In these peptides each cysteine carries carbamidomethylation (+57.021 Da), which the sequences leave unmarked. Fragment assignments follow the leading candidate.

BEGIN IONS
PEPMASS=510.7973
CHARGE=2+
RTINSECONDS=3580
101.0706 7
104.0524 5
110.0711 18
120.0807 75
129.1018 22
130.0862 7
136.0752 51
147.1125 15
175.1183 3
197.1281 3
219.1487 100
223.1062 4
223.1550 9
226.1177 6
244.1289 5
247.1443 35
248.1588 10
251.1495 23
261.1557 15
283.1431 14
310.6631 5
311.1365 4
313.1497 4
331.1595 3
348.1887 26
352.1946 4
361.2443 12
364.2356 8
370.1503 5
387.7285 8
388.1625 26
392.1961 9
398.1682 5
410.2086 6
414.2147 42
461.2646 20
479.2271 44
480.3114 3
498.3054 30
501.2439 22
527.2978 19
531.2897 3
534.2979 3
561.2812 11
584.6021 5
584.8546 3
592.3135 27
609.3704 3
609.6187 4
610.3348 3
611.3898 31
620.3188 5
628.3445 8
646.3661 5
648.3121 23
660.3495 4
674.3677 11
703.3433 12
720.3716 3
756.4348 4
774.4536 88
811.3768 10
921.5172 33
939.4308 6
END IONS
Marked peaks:
m/z 147.1125: y1 +K
m/z 248.1588: y2 +T
m/z 361.2443: y3 +I
m/z 498.3054: y4 +H
m/z 611.3898: y5 +L
m/z 774.4536: y6 +Y
m/z 387.7285: y6²⁺
m/z 921.5172: y7 +F
m/z 461.2646: y7²⁺
m/z 247.1443: b2 +VF
m/z 410.2086: b3 +Y
m/z 660.3495: b5 +LH
m/z 129.1018: y1-H2O
m/z 130.0862: y1-NH3
m/z 756.4348: y6-H2O
m/z 392.1961: b3-H2O
m/z 219.1487: a2
m/z 223.1550: internal LH-CO
m/z 251.1495: internal LH
m/z 283.1431: internal FY-CO
m/z 311.1365: internal FY
m/z 364.2356: internal LHI
m/z 414.2147: internal YLH
m/z 527.2978: internal YLHI
m/z 561.2812: internal FYLH
m/z 110.0711: Imm-H
m/z 120.0807: Imm-F
m/z 136.0752: Imm-Y
ID: VFYLHITK, almost certain, 99%
Elemental formula: C51H77N11O11
Theoretical neutral mass: 1019.5804 Da
Mass error: -0.3 ppm
Bond coverage: 7 of 7
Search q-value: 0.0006
Measured neutral mass: 1019.580 Da
Termini: one end was not made by the enzyme
Order taken from the database: none

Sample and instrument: Species: Mus musculus. Recorded for this sample: material: tibialis anterior muscle (pooled); extract: diGly (K-ε-GG) ubiquitin remnant peptide enrichment. Digestion: trypsin. Instrument: Orbitrap Fusion Lumos, HCD.